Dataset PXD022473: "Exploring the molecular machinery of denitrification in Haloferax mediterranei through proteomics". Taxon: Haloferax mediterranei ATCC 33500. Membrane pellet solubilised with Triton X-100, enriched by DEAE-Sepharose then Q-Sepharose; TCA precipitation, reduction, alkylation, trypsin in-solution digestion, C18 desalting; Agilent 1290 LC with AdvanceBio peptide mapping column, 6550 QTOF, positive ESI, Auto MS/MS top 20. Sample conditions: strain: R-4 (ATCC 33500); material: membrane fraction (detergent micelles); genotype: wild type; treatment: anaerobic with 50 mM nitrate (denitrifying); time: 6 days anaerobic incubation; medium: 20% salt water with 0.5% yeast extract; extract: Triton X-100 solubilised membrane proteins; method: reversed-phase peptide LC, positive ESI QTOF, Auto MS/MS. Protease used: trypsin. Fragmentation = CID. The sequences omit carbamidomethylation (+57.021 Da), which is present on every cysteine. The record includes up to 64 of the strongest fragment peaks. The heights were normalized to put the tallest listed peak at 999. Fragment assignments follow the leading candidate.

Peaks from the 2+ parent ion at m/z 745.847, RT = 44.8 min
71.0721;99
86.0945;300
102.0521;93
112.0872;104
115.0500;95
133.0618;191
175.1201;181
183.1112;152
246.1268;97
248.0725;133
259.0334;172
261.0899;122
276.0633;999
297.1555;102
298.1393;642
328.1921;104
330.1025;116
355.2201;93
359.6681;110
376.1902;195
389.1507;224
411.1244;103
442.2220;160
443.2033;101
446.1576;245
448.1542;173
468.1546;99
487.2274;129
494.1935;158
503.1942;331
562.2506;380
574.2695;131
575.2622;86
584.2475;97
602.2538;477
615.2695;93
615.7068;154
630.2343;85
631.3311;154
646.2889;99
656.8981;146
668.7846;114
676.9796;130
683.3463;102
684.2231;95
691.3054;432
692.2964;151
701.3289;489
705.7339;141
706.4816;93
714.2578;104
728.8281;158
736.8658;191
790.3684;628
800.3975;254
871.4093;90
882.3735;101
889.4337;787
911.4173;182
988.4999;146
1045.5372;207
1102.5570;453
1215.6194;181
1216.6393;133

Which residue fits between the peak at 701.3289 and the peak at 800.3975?
They sit 99.0686 apart, and that matches valine (V) (residue mass 99.0684).

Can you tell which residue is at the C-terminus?
The residue is arginine (R).

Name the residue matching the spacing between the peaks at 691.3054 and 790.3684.
The interval measures 99.0630 and matches valine (V), residue mass 99.0684.

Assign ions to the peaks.
ion	m/z
y1	175.1201
y3	376.1902
y5	562.2506
y6	691.3054
y7	790.3684
y8	889.4337
y9	988.4999
y10	1045.5372
y11	1102.5570
y12	1215.6194
b2	276.0633
b3	389.1507
b5	503.1942
b6	602.2538
b7	701.3289
b8	800.3975
y4-H2O	487.2274
b6-H2O	584.2475
b9-H2O	911.4173
a2	248.0725
a6	574.2695
internal GG	115.0500
imm. L/I	86.0945
imm. R-NH3	112.0872

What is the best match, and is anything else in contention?
* DCLGGVVVEGENSR - confident

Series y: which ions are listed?
y1, y3, y5, y6, y7, y8, y9, y10, y11 and y12.

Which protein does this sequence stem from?
A-type ATP synthase subunit E (atpE, I3R1C8), residues 151 to 164.

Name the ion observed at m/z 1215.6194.
Identity of m/z 1215.6194: y12 - the last 12 residues (LGGVVVEGENSR), charge 1+.